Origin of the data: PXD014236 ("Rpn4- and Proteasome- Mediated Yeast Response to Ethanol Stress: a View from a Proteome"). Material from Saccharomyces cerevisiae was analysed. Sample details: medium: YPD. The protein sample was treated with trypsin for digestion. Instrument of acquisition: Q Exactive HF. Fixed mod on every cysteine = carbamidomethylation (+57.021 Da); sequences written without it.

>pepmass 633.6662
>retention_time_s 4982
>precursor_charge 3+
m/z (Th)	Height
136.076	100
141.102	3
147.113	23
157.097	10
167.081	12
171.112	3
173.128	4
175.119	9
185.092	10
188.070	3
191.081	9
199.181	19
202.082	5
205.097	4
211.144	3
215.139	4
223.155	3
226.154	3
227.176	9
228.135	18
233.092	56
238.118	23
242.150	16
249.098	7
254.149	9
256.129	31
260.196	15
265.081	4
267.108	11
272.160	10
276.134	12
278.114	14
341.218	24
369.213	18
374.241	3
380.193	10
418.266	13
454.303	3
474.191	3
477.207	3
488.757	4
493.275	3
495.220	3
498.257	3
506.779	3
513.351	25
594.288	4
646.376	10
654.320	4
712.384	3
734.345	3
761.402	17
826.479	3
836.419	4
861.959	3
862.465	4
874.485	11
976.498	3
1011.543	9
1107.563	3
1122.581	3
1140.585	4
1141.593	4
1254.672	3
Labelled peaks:
  147.113 y1
  260.196 y2
  418.266 y4
  646.376 y6
  761.402 y7
  874.485 y8
  1011.543 y9
  1140.585 y10
  278.114 b2
  1122.581 y10-18
  238.118 internal PSA-18
  254.149 internal SAL-18
  256.129 internal PSA
  272.160 internal SAL
  369.213 internal PSAL
  380.193 internal IEH
  493.275 internal LIEH
  495.220 internal EHLD
  136.076 imm. Y
  1141.593 y10 iso1
Possible identities:
#1 YNPSALIEHLDVESALK	99%
Modifications: none
Monoisotopic mass: 1897.9785 Da
Precursor mass error: -0.9 ppm
Matched intensity: 49%
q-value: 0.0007
Protein match: DNA-directed RNA polymerase I subunit RPA190 (RPA190, P10964)
Taxon: Saccharomyces cerevisiae
Order taken from the database: Y1-N2, P3-I7, V12-E13, S14-A15